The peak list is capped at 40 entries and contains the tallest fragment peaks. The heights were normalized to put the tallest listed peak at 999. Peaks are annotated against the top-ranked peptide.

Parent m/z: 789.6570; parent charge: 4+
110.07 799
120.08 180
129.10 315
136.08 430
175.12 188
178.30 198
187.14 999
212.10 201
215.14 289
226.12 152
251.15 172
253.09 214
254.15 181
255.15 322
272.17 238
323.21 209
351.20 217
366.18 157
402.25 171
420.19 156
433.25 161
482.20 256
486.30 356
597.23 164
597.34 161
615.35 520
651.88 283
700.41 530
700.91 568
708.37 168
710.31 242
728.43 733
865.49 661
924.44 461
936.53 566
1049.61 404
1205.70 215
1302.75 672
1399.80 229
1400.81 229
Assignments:
| m/z | ion |
|---|---|
| 175.12 | y1 |
| 272.17 | y2 |
| 486.30 | y4 |
| 615.35 | y5 |
| 728.43 | y6 |
| 865.49 | y7 |
| 433.25 | y7²⁺ |
| 936.53 | y8 |
| 1049.61 | y9 |
| 1205.70 | y11 |
| 1302.75 | y12 |
| 651.88 | y12²⁺ |
| 1399.80 | y13 |
| 700.41 | y13²⁺ |
| 215.14 | b2 |
| 708.37 | b6 |
| 924.44 | b8 |
| 255.15 | y2-NH3 |
| 597.34 | y5-H2O |
| 187.14 | a2 |
| 212.10 | int(PN) |
| 251.15 | int(HL) |
| 253.09 | int(DH) |
| 254.15 | int(PGV) |
| 351.20 | int(PPGV) |
| 366.18 | int(LDH) |
| 482.20 | int(DHQT) |
| 110.07 | imm. H |
| 136.08 | imm. Y |
| 700.91 | y13²⁺ iso1 |
| 1400.81 | y13 iso1 |
ID: TILDHQTDPNNKYDTPPGVLAHLETLPR
Assignment confidence: 99%
Elemental formula: C139H219N39O45; Calculated monoisotopic mass: 3154.6047 Da; Intensity explained: 87%; Cleavages seen: 14 of 27; Organism: Scylla paramamosain; Specificity: one end was not made by the enzyme; Order not shown by the fragments: T1-I2, L3-Q6, T7-D8, P9-T15, G18-V19, T25-L26

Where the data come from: This sample is of Scylla paramamosain origin. The digestion used trypsin. For these measurements the instrument was Orbitrap Fusion Lumos and fragmentation was done by HCD.